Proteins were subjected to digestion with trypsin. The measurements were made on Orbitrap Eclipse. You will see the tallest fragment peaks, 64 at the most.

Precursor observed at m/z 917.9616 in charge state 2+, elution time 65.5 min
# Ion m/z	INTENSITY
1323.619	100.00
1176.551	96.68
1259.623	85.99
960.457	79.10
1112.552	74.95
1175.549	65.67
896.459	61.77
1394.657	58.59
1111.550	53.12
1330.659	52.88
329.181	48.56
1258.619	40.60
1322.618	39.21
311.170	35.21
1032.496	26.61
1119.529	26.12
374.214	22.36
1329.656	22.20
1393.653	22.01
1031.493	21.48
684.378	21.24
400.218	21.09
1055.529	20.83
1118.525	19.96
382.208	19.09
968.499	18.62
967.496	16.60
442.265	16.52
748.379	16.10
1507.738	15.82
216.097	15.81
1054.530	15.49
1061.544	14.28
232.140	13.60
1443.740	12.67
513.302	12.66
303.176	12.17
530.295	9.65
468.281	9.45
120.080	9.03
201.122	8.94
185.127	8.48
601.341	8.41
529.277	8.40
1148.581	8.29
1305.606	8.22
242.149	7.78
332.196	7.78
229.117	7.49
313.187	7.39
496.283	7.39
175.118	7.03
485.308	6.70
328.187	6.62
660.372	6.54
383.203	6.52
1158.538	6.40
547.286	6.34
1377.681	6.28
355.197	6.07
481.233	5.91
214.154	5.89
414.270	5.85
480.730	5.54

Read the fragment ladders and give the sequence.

In neutral form, the 2+ precursor at m/z 917.9616 has a mass of 1833.909 Da.

Start at 19.018 (water plus a proton) and follow the y series from the C-terminus:
y1 175.118: +156.100 = R
y2 232.140: +57.022 = G
y3 303.176: +71.036 = A
y4 374.214: +71.038 = A
y 601.341: +227.127 = a mass that would fit A + R, or L/I + N, or Q + V
y 748.379: +147.038 = M(+15.99)
y 960.457: +212.078 = a mass that would fit D + P
y 1031.493: +71.036 = A
y 1118.525: +87.032 = S
y 1175.549: +57.024 = G
y 1322.618: +147.069 = F
y 1393.653: +71.035 = A
Whole peptide (MH+) minus the last y ion: 441.26 = an unassigned stretch

b ladder (N-terminus first), start = proton (1.007):
b2 201.122: +200.115 = a mass that would fit L/I + S, or T + V
b3 329.181: +128.059 = Q
b4 442.265: +113.084 = L/I
b5 513.302: +71.037 = A
b6 660.372: +147.070 = F
b 1305.606: +645.234 = an unassigned stretch

Across the two ladders, b 1305.606 to the complement of y 601.341: 71.02 = A
Across the two ladders, b 1305.606 to the complement of y 374.214: 156.10 = a mass that would fit R, or G + V

Putting the steps together: [gap 200.115]QLAFGSA[gap 212.078]M[Oxidation]A[gap 156.10]AAGR. This is not a full sequence. Any L could be I.

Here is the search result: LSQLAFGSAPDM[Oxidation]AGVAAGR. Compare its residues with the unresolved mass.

200.115 = LS (calculated 200.116)
212.078 = PD (calculated 212.080)
156.10 = GV (calculated 156.090)
Whole peptide: calculated 1833.904 Da, measured 1833.909.

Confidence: 0.99
Assigned peaks: 120.080 -> imm(F); 175.118 -> y1; 201.122 -> b2; 216.097 -> internal GSA; 232.140 -> y2; 242.149 -> internal VAA; 303.176 -> y3; 311.170 -> b3-H2O; 313.187 -> internal QLA; 329.181 -> b3; 332.196 -> internal LAF; 374.214 -> y4; 400.218 -> internal SQLA; 414.270 -> a4; 442.265 -> b4; 480.730 -> y10++; 481.233 -> y10++ M+1; 485.308 -> a5; 496.283 -> b5-NH3; 513.302 -> b5; 601.341 -> y7; 660.372 -> b6; 684.378 -> y8-CH4SO; 748.379 -> y8; 896.459 -> y10-CH4SO; 960.457 -> y10; 967.496 -> y11-CH4SO; 968.499 -> y11-CH4SO M+1; 1031.493 -> y11; 1032.496 -> y11 M+1; 1054.530 -> y12-CH4SO; 1111.550 -> y13-CH4SO; 1118.525 -> y12; 1119.529 -> y12 M+1; 1175.549 -> y13; 1258.619 -> y14-CH4SO; 1305.606 -> b13; 1322.618 -> y14; 1329.656 -> y15-CH4SO; 1393.653 -> y15